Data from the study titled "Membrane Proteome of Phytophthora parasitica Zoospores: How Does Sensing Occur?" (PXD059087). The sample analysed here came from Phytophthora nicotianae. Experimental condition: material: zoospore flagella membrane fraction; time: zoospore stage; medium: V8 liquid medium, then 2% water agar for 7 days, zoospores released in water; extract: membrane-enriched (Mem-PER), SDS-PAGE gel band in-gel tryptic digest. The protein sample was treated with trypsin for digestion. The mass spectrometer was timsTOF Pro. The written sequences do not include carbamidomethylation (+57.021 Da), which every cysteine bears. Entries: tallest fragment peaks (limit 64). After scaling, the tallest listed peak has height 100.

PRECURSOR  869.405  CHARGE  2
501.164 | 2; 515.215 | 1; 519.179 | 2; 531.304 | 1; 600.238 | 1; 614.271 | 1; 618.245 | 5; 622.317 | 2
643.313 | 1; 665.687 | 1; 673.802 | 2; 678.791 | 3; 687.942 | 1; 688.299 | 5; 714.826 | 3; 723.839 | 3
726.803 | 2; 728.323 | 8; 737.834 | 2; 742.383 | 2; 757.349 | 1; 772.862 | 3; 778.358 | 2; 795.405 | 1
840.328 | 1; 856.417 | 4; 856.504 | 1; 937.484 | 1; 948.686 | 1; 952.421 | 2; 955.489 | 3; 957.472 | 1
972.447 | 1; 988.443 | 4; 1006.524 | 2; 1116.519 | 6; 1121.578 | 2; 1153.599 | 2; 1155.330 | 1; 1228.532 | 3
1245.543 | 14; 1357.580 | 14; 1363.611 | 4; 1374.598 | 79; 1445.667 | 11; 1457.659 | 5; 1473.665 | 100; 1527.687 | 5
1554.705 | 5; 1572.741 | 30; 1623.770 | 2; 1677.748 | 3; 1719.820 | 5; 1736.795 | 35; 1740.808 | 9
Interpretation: EMEEVNKQQEEVVF
Match confidence: 99%
Modified residues: none
Elemental formula: C74H116N18O28S
Cleavages seen: 9 of 13
Neutral mass: 1736.795 Da
Cleavage: one end was not made by the enzyme
Order taken from the database: E1-E4, K7-Q8
Peak identities:
501.164 | 2 b4-H2O; 515.215 | 1 int(QQEE); 519.179 | 2 b4; 531.304 | 1 unknown; 600.238 | 1 b5-H2O; 614.271 | 1 b10-H2O^2; 618.245 | 5 b5; 622.317 | 2 y5
643.313 | 1 unknown; 665.687 | 1 unknown; 673.802 | 2 unknown; 678.791 | 3 b11-H2O^2; 687.942 | 1 unknown; 688.299 | 5 unknown; 714.826 | 3 unknown; 723.839 | 3 unknown
726.803 | 2 unknown; 728.323 | 8 b12-H2O^2; 737.834 | 2 unknown; 742.383 | 2 unknown; 757.349 | 1 unknown; 772.862 | 3 unknown; 778.358 | 2 b13-NH3^2; 795.405 | 1 unknown
840.328 | 1 unknown; 856.417 | 4 unknown; 856.504 | 1 unknown; 937.484 | 1 unknown; 948.686 | 1 unknown; 952.421 | 2 unknown; 955.489 | 3 unknown; 957.472 | 1 unknown
972.447 | 1 unknown; 988.443 | 4 b8; 1006.524 | 2 y8; 1116.519 | 6 b9; 1121.578 | 2 unknown; 1153.599 | 2 unknown; 1155.330 | 1 unknown; 1228.532 | 3 b10-NH3
1245.543 | 14 b10; 1357.580 | 14 b11-NH3; 1363.611 | 4 unknown; 1374.598 | 79 b11; 1445.667 | 11 a12; 1457.659 | 5 unknown; 1473.665 | 100 b12; 1527.687 | 5 unknown
1554.705 | 5 b13-H2O; 1572.741 | 30 b13; 1623.770 | 2 unknown; 1677.748 | 3 unknown; 1719.820 | 5 unknown; 1736.795 | 35 unknown; 1740.808 | 9 unknown